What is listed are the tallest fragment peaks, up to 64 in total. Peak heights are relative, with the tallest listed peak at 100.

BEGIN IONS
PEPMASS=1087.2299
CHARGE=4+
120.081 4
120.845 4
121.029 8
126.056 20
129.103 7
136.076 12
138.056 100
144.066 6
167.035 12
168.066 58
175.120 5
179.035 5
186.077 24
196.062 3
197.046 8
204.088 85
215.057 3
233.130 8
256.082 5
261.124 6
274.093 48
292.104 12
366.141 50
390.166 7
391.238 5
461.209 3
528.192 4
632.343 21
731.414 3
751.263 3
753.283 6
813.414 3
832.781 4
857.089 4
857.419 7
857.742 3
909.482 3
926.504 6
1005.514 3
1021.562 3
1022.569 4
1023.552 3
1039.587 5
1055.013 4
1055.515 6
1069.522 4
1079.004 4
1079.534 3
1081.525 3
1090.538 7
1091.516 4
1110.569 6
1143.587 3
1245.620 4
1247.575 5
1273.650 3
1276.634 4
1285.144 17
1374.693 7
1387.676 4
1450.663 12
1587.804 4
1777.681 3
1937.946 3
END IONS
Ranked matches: no reliable match
Precursor neutral mass: 4344.890 Da

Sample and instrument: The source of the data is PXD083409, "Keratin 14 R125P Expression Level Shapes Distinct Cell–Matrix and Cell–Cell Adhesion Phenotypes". The sample was prepared from Homo sapiens. The study asks how the expression level of the dominant keratin 14 R125P mutation, which causes epidermolysis bullosa simplex, reshapes the adhesome and matrisome. Integrin adhesion complexes were isolated from isogenic human keratinocyte lines expressing defined ratios of wild-type and mutant K14 and quantified by label-free spectral-count proteomics. Sample details: material: integrin adhesion complexes from keratinocytes; time: 72 h culture; extract: DTBP-crosslinked integrin adhesion complex isolation, in-gel trypsin digestion. Digestion: trypsin. Source instrument: Q Exactive HF.